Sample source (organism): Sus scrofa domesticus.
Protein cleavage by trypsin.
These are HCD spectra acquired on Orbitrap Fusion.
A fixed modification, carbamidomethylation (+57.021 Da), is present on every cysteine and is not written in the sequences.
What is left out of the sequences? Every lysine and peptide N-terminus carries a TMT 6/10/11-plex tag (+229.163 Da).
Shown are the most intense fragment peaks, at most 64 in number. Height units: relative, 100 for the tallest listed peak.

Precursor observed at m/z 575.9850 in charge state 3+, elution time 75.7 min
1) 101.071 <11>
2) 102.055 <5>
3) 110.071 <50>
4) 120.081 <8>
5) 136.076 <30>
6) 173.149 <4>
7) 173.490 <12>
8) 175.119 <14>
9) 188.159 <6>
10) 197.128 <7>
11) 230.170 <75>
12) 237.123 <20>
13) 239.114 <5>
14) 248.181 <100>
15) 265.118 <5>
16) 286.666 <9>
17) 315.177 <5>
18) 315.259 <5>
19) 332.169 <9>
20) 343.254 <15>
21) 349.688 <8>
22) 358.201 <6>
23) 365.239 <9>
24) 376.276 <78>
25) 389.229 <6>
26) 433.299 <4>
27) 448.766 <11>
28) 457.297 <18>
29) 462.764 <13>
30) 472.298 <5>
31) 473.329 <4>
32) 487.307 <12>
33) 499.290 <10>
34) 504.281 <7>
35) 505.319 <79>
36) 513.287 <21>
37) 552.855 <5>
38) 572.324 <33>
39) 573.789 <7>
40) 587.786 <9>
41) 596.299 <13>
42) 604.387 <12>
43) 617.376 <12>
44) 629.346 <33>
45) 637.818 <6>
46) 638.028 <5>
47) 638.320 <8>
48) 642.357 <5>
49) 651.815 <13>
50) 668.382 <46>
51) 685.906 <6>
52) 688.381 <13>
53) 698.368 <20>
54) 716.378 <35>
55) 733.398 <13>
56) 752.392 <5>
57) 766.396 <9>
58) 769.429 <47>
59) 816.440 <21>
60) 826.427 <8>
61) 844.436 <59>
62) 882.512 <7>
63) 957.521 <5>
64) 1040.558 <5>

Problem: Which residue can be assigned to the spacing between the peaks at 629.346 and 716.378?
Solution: It works out to 87.032, which fits serine (S) (residue mass 87.032).

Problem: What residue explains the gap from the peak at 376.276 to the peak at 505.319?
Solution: The spacing comes out at 129.043. That corresponds to glutamate (E), residue mass 129.043.

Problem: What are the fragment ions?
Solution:
* 376.28 = y1 +K
* 505.32 = y2 +E
* 668.38 = y3 +Y
* 769.43 = y4 +T
* 882.51 = y5 +I
* 343.25 = b1 +L
* 457.30 = b2 +N
* 572.32 = b3 +D
* 629.35 = b4 +G
* 716.38 = b5 +S
* 844.44 = b6 +Q
* 957.52 = b7 +I
* 487.31 = y2-H2O
* 698.37 = b5-H2O
* 826.43 = b6-H2O
* 1040.56 = b8-H2O
* 315.26 = a1
* 688.38 = a5
* 816.44 = a6
* 237.12 = int TY-CO
* 265.12 = int TY
* 101.07 = immonium Q
* 102.06 = immonium E
* 136.08 = immonium Y
* 230.17 = whole tag

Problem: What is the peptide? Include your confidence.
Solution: LNDGSQITYEK - 0.99

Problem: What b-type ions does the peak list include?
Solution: b1, b2, b3, b4, b5, b6 and b7.

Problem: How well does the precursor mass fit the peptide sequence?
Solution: Theoretical m/z = 575.9856, thus error = -1.1 ppm.

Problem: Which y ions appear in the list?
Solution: y1, y2, y3, y4 and y5.

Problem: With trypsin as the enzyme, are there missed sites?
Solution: No missed sites.